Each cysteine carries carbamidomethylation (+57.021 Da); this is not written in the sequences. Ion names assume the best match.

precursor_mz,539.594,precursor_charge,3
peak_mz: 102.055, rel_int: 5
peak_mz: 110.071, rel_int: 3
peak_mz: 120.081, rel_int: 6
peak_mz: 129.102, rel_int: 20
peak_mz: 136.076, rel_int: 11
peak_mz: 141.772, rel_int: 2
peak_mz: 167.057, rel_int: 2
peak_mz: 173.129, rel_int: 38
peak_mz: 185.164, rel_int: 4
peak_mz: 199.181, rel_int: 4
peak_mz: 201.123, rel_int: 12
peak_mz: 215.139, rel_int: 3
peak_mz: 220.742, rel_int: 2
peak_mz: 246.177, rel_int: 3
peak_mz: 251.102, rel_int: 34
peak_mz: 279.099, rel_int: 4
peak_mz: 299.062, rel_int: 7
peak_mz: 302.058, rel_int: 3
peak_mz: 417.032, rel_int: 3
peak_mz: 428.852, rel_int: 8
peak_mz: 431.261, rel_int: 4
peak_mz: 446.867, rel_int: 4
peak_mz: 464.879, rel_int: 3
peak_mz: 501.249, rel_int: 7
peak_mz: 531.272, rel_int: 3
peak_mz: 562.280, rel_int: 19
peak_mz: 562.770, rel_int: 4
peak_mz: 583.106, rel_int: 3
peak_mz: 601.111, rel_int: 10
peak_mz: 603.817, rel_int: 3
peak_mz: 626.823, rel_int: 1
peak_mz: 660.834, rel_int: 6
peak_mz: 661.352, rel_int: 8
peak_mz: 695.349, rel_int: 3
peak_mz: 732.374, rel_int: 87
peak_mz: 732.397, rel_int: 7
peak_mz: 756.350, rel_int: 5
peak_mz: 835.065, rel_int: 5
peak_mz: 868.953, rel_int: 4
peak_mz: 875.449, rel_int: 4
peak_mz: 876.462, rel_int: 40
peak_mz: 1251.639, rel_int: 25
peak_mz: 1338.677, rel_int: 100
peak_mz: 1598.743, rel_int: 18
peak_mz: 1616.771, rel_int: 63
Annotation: imm(Y) at 136.076; a2 at 251.102; b2 at 279.099; y12 3+ at 501.249; y9 2+ at 562.280; y11-H2O 2+ at 660.834; y6 at 732.374; y10 at 1251.639; y11 at 1338.677; p at 1616.771
Leading candidate: DYSKYLDSRRAQD
Conf.: very likely
Mods: none; Formula: C68H105N21O25; Calculated monoisotopic mass: 1615.7590 Da; Bond coverage: 5 of 12; Measured neutral mass: 1615.760 Da; Order not fixed by the main ion series: Y5-D7, S8-D13

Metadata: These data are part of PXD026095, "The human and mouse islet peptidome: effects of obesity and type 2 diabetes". Species listed for the study: Homo sapiens and Mus musculus. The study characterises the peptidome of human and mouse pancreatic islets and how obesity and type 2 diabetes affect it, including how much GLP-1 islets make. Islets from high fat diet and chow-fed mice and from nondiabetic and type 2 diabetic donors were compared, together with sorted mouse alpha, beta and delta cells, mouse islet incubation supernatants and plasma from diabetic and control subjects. The peptides went into the measurement without being digested by a protease. Source instrument: Q Exactive.